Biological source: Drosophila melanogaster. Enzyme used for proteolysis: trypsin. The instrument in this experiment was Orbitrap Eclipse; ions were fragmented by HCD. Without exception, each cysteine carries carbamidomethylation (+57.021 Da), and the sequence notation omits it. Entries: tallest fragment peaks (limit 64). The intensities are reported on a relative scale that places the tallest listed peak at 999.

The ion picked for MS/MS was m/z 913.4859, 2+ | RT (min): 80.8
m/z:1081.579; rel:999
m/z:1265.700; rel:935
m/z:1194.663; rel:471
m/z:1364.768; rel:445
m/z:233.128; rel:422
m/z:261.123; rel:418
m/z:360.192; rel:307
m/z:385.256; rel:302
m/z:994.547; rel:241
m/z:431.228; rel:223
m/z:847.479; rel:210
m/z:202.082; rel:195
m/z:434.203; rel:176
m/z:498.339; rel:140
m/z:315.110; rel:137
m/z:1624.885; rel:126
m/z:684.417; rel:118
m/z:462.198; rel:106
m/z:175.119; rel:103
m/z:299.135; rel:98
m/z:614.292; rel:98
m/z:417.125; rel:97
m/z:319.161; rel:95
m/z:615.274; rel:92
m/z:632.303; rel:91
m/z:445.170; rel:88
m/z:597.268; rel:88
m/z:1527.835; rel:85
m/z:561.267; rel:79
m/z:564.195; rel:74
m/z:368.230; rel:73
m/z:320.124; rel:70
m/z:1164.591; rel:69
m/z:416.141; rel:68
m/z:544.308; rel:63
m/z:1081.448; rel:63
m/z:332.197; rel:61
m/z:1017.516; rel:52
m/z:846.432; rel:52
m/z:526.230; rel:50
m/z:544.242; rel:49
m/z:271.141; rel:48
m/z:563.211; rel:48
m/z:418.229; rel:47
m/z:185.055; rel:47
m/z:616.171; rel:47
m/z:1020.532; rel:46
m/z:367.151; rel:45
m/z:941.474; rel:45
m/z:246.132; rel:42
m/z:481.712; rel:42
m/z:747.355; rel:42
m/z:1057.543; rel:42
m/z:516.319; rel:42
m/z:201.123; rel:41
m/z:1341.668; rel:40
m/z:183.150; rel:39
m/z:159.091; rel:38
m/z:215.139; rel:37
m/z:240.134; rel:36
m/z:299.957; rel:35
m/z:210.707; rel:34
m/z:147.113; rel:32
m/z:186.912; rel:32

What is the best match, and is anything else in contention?
SNPYVAISFYWLPLR (confidence 99%)

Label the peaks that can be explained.
175.119 y1+ | 385.256 y3+ | 498.339 y4+ | 684.417 y5+ | 847.479 y6+ | 994.547 y7+ | 1081.579 y8+ | 1194.663 y9+ | 1265.700 y10+ | 1364.768 y11+ | 1527.835 y12+ | 1624.885 y13+ | 202.082 b2+ | 299.135 b3+ | 462.198 b4+ | 561.267 b5+ | 632.303 b6+ | 368.230 y3-NH3+ | 185.055 b2-NH3+ | 445.170 b4-NH3+ | 544.242 b5-NH3+ | 614.292 b6-H2O+ | 615.274 b6-NH3+ | 271.141 a3+ | 434.203 a4+ | 201.123 int. IS | 233.128 int. PY-CO | 261.123 int. PY | 360.192 int. PYV | 431.228 int. PYVA | 544.308 int. PYVAI | 159.091 imm. W

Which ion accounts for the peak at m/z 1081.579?
That peak, m/z 1081.579, is y8+: the last 8 residues (SFYWLPLR), charge 1+.

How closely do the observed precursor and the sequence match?
Calculation gives m/z 913.4854, hence an error of +0.5 ppm.